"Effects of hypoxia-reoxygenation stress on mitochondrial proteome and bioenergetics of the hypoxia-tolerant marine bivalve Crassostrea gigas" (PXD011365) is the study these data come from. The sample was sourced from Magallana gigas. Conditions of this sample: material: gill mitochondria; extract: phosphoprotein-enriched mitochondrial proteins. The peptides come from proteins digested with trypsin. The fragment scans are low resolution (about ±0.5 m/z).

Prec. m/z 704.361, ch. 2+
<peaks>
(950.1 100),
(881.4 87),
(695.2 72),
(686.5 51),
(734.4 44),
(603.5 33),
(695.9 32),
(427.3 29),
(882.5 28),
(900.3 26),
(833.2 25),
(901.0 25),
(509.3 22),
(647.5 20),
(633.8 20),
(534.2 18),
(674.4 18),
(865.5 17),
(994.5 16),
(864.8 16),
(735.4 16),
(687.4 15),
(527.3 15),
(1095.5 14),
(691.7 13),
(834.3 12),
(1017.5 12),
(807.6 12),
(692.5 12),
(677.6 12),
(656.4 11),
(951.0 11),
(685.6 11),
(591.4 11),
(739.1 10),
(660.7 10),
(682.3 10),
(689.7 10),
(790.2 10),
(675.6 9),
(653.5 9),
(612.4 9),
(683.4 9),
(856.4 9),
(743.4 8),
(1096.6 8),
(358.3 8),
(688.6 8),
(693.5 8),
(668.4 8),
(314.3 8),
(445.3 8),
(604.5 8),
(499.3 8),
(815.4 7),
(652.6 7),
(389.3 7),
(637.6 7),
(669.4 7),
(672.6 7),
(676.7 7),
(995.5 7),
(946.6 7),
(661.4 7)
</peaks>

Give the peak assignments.
  534.2 y4
  734.4 y6
  881.4 y7
  994.5 y8
  1095.5 y9
  612.4 y10++
  527.3 b5
  674.4 b6
  603.5 y10-H2O++
  509.3 b5-H2O
  656.4 b6-H2O
  743.4 b7-H2O
  856.4 b8-H2O
  499.3 a5
  695.2 precursor-H2O++
  675.6 b6 isotope
  735.4 y6 isotope
  882.5 y7 isotope
  995.5 y8 isotope
  1096.6 y9 isotope

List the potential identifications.
* SPQTLFSIEETR, 99%